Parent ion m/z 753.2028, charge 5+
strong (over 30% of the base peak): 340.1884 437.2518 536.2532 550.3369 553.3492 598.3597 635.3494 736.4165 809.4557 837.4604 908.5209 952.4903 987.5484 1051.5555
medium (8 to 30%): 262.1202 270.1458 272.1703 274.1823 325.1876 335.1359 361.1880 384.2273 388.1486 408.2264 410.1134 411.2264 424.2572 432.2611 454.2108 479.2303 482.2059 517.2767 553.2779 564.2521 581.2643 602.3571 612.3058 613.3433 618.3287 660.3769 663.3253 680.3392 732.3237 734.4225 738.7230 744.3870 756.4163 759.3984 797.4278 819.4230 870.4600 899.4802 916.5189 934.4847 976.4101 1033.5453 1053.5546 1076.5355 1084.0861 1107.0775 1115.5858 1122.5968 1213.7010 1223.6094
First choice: GTNDKESPM(ox)PAIHKPPISLSLPELAAVDTWLYVR (confidence 0.90)
Elemental formula: C170H269N43O51S | Monoisotopic mass: 3760.9498 Da | Mass error: +7.4 ppm | Bonds covered: 12 of 33 | From protein: Putative dihem cytochrome c (NITMOv2_3642, A0A0K2GGR8) | Location: 249-282 | Neutral mass: 3760.978 Da | Residues whose order the peaks leave open: G1-D4, K5-S7, P8-M9, P10-L21, P22-E23, L24-A25, Y32-R34
Explained peaks: y7 = 952.4903, y4 = 550.3369, y6 = 837.4604, y3 = 437.2518, y5 = 736.4165, int LPE = 340.1884, y8 = 1051.5555, b21++ = 1115.5858, y7-H2O = 934.4847, y9 = 1122.5968, b4 = 388.1486, int PM(ox)PAIH = 663.3253, b21-NH3++ = 1107.0775, int PELA = 411.2264, b23+++ = 819.4230, y8-H2O = 1033.5453, b7 = 732.3237, y8-H2O++ = 517.2767, b9 = 976.4101

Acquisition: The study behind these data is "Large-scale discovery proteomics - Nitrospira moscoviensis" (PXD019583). Sample from Nitrospira moscoviensis. Conditions of this sample: strain: M-1; genome: NZ_CP011801.1; material: cells; medium: NOB mineral salts medium with nitrite; setting: membrane bioreactor, steady state; extract: membrane protein fraction (DDM solubilised). The digest was prepared with trypsin. Note that the instrument was Q Exactive.